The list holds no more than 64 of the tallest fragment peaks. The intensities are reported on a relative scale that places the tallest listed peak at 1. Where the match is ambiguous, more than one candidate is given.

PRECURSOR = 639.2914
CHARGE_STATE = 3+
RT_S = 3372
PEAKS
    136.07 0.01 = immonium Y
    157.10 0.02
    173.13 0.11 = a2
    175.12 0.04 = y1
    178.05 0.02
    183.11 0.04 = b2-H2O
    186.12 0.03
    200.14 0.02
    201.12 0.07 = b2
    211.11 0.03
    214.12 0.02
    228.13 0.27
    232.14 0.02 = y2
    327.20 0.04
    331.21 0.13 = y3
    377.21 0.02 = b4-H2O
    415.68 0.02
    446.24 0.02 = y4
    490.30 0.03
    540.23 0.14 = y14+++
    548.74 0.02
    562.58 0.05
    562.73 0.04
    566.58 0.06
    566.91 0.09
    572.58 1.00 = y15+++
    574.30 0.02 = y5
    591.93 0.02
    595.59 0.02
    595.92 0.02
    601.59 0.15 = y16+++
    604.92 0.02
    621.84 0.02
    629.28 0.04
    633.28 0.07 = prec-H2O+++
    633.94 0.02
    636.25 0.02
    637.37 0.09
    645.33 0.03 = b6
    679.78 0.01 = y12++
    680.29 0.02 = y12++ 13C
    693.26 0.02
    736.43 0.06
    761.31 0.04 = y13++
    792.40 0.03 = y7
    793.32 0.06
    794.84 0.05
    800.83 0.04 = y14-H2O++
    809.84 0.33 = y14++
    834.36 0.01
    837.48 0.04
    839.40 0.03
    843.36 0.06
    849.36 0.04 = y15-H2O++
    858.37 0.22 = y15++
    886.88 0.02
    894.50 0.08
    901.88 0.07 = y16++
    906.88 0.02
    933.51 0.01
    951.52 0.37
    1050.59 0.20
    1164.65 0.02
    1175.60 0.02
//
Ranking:
- LSPPYSSPQEFAQDVGR with a potassium ion in place of a proton (+37.956 Da); the site is not settled (very likely, 90%)
Source protein: Transcription intermediary factor 1-beta (TRIM28, Q13263); Protein's organism: Homo sapiens

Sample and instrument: This one is from Homo sapiens. Experimental condition: strain: HEK293T; material: cells; genotype: FLAG-KAP1 overexpression. Protease: trypsin. Mass spectrometer Q Exactive, fragmentation HCD.